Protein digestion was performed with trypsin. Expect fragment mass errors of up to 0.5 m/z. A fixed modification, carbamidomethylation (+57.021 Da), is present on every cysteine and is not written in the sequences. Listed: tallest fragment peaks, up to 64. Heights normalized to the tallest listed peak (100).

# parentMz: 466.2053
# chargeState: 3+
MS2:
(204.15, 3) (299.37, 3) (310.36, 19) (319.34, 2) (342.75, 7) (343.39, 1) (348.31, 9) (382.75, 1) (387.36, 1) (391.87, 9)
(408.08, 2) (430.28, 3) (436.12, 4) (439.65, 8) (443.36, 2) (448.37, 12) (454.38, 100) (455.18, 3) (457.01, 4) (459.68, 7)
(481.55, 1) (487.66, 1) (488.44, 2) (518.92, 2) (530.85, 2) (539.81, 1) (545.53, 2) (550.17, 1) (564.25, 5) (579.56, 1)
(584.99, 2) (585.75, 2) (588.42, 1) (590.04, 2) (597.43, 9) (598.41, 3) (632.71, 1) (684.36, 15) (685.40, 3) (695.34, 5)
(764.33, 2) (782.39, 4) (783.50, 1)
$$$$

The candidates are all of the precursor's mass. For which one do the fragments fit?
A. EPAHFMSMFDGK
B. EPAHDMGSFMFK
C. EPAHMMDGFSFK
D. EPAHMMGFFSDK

Option A, EPAHFMSMFDGK.

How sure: 99%
Peaks accounted for: 684.36 -> y6, 448.37 -> y4-H2O, 391.87 -> b7-H2O²⁺, 348.31 -> b6-H2O²⁺, 597.43 -> y5 or b10²⁺, 342.75 -> y6²⁺, 695.34 -> b6-H2O, 564.25 -> b5-H2O, 782.39 -> b7-H2O, 685.40 -> y6+i, 299.37 -> y5²⁺, 204.15 -> y2, 530.85 -> b9-H2O²⁺, 783.50 -> b7-H2O+i